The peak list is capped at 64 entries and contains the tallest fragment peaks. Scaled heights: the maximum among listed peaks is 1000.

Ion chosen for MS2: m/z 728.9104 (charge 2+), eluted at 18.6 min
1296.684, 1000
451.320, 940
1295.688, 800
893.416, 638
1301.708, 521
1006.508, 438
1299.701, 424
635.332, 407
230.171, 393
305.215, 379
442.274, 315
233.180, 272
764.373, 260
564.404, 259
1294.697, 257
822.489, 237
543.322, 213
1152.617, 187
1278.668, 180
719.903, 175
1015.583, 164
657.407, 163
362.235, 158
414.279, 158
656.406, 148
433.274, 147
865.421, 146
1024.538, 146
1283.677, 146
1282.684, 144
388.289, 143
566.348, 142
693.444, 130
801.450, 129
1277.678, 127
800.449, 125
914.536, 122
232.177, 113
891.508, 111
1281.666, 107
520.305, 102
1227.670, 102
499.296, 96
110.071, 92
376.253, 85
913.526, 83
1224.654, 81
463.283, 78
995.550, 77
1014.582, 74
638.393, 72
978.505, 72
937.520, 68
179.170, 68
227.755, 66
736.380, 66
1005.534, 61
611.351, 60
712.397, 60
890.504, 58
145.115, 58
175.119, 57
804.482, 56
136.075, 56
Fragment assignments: y1 at 451.320 | b6 at 893.416 | b7 at 1006.508 | b4 at 635.332 | cleaved tag at 305.215 | b5 at 764.373 | y2 at 564.404 | y4 at 822.489 | p-H2O++ at 719.903 | b1 at 362.235 | b2 at 433.274 | a6 at 865.421 | y6 at 1024.538 | y3 at 693.444 | b3 at 520.305 | a7 at 978.505 | y5 at 937.520 | a5 at 736.380 | y4-H2O at 804.482
ID: [TMTpro]-GASDEEIK[TMTpro] (0.99)
Mods: a TMTpro tag on the N-terminus and a TMTpro tag on K8 | Monoisotopic mass: 1455.8066 Da | Error: -0.3 ppm | Intensity explained: 38% | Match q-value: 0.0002 | Observed mass: 1455.806 Da
Looks chimeric with: [TMTpro]-HTLAYDK[TMTpro], 2+, precursor 728.43. Ions: b2 at 543.322 | y2 at 566.348 | b3 at 656.406 | y4 at 800.449 | b5 at 890.504 | y5 at 913.526 | b6 at 1005.534 | y6 at 1014.582

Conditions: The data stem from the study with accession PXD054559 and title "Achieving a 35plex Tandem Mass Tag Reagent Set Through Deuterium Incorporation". The sample was sourced from Homo sapiens. Sample conditions: material: cells. Proteolysis was carried out with trypsin. The fragmentation method was HCD.